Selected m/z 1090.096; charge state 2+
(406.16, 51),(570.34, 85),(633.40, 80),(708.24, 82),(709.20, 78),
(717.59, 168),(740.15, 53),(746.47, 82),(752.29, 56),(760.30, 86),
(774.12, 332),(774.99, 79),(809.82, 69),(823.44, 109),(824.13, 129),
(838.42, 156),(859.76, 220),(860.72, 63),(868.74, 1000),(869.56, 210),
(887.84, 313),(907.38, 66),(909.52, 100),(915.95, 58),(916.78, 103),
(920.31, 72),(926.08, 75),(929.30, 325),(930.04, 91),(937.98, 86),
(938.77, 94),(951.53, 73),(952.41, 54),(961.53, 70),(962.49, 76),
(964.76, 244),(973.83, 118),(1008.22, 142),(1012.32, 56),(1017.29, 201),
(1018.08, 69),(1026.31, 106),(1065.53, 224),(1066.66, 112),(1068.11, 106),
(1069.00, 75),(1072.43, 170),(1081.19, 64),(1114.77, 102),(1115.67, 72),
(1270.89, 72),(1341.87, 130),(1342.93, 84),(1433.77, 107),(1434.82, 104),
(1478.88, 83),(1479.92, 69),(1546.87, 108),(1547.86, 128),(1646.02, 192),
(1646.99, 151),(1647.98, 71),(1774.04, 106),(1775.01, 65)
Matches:
- [+57.0215]-VTADSGIHARPATVLVQTASK (85%)
- something else (15%)
Elemental formula: C93H159N29O31
Matched intensity: 68%
Backbone bonds with an ion: 14 of 20
Species: Bacillus subtilis
Measured neutral mass: 2178.177 Da
Residues whose order the peaks leave open: S5-I7, P11-V14, T18-A19
Peak labels:
y17++	868.74
b15++	774.12
b18-H2O++	929.30
b17++	887.84
b10+	1065.53
y17-H2O++	859.76
b20++	1017.29
b16+	1646.02
b14++	717.59
b8+	838.42
b16+ isotope	1646.99
y13+	1341.87
b15+ isotope	1547.86
b19++	973.83
b10+ isotope	1066.66
b16++	823.44
b15+	1546.87
b14+	1433.77
b17+	1774.04
b14+ isotope	1434.82
y11+	1114.77
b9+	909.52
b6-H2O+	570.34
y13+ isotope	1342.93
y14+	1478.88
y7+	746.47
y6+	633.40
y18++	926.08
y12+	1270.89
y11+ isotope	1115.67
y19++	961.53
y14+ isotope	1479.92
b17+ isotope	1775.01
precursor-H2O++	1081.19
y20++	1012.32
y14++	740.15
y4+	406.16

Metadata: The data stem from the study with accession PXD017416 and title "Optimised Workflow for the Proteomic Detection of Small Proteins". The sample was prepared from Bacillus subtilis subsp. subtilis str. 168. Sample conditions: strain: 168 trp+; material: cells (intracellular proteins); extract: Lys-C digest; method: LTQ Orbitrap Elite, CID. Frag. method: CID. The fragment scans are low resolution (about ±0.5 m/z).